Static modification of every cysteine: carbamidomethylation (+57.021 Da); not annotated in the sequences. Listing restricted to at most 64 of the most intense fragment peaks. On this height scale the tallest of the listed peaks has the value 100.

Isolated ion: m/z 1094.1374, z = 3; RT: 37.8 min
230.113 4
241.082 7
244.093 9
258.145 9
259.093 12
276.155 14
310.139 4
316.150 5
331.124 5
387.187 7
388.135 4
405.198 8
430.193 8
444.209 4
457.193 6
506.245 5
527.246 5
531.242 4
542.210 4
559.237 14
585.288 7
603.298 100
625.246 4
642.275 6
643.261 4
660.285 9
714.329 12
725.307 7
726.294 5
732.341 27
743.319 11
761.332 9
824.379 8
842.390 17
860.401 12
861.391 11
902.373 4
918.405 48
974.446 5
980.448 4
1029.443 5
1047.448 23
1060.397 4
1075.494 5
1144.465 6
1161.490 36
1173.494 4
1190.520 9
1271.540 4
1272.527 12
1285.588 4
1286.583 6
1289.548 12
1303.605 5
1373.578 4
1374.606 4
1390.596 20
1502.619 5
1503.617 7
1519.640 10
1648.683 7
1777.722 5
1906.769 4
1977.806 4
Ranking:
1. TDVNETTVNTDIAEEEETQNEGEEPTEEK	0.99
Elemental formula: C131H206N34O64 | Calculated mass: 3279.3910 Da | Matched intensity: 93% | Backbone bonds with an ion: 25 of 28 | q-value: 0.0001 | Source protein: Slr0962 protein (slr0962, P72852) | Protein positions: 443-471 | Order not shown by the fragments: T1-V3, E28-K29
Annotation: 230.113 = int. TQ, 241.082 = int. EE-H2O, 244.093 = int. NE, 258.145 = y2-H2O+, 259.093 = int. EE, 276.155 = y2+, 316.150 = b3+, 331.124 = int. NTD, 387.187 = y3-H2O+, 388.135 = int. EEE, 405.198 = y3+, 430.193 = b4+, 444.209 = int. VNET, 457.193 = int. EEPT, 506.245 = y4+, 531.242 = a5+, 542.210 = b5-NH3+, 559.237 = b5+, 585.288 = y5-H2O+, 603.298 = y5+, 642.275 = b6-H2O+, 643.261 = b6-NH3+, 660.285 = b6+, 714.329 = y6-H2O+, 732.341 = y6+, 743.319 = b7-H2O+, 761.332 = b7+, 842.390 = b8-H2O+, 860.401 = b8+, 861.391 = y7+, 918.405 = y8+, 974.446 = b9+, 1029.443 = y9-H2O+, 1047.448 = y9+, 1075.494 = b10+, 1144.465 = y10-NH3+, 1161.490 = y10+, 1173.494 = b11-NH3+, 1190.520 = b11+, 1271.540 = y11-H2O+, 1272.527 = y11-NH3+, 1285.588 = b12-H2O+, 1286.583 = b12-NH3+, 1289.548 = y11+, 1303.605 = b12+, 1373.578 = y12-NH3+, 1390.596 = y12+, 1502.619 = y13-NH3+, 1503.617 = y13-NH3+ M+1, 1519.640 = y13+, 1648.683 = y14+, 1777.722 = y15+, 1906.769 = y16+, 1977.806 = y17+

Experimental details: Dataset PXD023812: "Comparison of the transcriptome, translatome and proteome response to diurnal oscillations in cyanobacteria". The sample was obtained from Synechocystis sp. PCC 6803 substr. GT-I. Sample conditions: strain: PCC 6803 substrain GT-I; material: cells; medium: BG-11; setting: turbidostat photobioreactor, artificial day-night light regime, 7% CO2. For digestion, trypsin was used. The fragmentation method was HCD, and the measurements were made on Q Exactive HF.